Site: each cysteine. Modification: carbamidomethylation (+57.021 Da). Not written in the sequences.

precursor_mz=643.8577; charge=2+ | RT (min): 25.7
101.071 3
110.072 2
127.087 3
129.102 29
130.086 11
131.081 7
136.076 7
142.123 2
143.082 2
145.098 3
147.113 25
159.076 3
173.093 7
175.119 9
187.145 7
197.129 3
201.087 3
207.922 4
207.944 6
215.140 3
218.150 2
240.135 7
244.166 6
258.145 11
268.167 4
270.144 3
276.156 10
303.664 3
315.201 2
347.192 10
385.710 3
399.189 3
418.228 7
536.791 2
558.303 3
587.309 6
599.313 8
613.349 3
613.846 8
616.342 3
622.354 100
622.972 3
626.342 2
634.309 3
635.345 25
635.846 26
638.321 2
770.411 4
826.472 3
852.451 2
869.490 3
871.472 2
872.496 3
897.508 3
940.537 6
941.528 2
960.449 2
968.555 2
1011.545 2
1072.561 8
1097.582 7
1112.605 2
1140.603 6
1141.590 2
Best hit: RAELEK[+43.0058]VAAEK
Est. probability: 90%
Modifications: carbamylation on K6
Elemental formula: C54H95N17O19
Precursor error: +1.4 ppm
Explained intensity: 40%
Bond coverage: 6 of 10
Measured neutral mass: 1285.701 Da
Ions assigned: y1-H2O 129.102; y1-NH3 130.086; y1 147.113; y2-H2O 258.145; y2 276.156; y3 347.192; b6 2+ 385.710; y4 418.228; b5 599.313; prec-NH3 2+ 635.345; prec-NH3 2+ iso1 635.846; b6 770.411; b7-NH3 852.451; b7 869.490; b9 1011.545; y10-H2O 1112.605; b10 1140.603

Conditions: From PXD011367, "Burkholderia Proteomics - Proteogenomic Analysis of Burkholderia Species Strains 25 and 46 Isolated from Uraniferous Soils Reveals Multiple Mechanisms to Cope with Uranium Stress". Derived from Burkholderia sp. H5.7(2011). Sample conditions: strain: SRS-46; genome: SAMN08567954; material: cells; treatment: uranyl nitrate; dose: 1000 µM uranium; time: 1 day; medium: 4 M medium with 0.04% yeast extract. The proteins had been digested by trypsin. Note that the instrument was Q Exactive.